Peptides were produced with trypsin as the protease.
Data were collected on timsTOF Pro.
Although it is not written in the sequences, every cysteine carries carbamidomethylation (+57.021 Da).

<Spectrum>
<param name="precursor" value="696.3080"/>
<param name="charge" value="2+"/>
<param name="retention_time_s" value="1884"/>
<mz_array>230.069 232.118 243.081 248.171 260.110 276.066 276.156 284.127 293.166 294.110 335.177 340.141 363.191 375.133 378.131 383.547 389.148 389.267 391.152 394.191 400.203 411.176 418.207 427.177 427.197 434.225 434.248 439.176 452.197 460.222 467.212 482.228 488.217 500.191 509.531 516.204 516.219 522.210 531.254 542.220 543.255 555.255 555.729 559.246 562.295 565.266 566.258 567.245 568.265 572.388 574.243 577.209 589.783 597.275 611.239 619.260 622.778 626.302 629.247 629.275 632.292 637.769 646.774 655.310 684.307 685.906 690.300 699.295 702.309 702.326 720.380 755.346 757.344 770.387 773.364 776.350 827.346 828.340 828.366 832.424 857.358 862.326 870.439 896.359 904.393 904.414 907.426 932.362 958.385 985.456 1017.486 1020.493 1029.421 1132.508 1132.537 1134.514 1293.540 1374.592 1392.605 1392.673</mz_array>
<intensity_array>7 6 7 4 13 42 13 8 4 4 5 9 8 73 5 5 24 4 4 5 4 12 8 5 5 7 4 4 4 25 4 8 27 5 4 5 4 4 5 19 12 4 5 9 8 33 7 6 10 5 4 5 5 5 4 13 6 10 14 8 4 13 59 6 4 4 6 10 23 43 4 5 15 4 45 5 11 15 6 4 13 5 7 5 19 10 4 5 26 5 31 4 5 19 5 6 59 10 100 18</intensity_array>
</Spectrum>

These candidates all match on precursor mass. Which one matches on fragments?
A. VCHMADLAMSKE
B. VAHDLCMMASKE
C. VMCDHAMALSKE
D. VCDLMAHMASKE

Selected: D, VCDLMAHMASKE. The b and y ions that match come to 9 for A, 9 for B, 6 for C and 19 for D.

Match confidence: 99%
Assignments: 260.11 (b2), 276.16 (y2), 363.19 (y3), 375.13 (b3), 389.15 (CDL internal), 427.18 (HMAS internal), 434.23 (y4), 460.22 (a4), 488.22 (b4), 565.27 (y5), 619.26 (b5), 622.78 (b11++), 637.77 (y11-H2O++), 646.77 (y11++), 684.31 (y6-H2O), 690.30 (b6), 702.33 (y6), 755.35 (y7-H2O), 773.36 (y7), 827.35 (b7), 904.39 (y8), 958.39 (b8), 1017.49 (y9), 1029.42 (b9), 1132.51 (y10)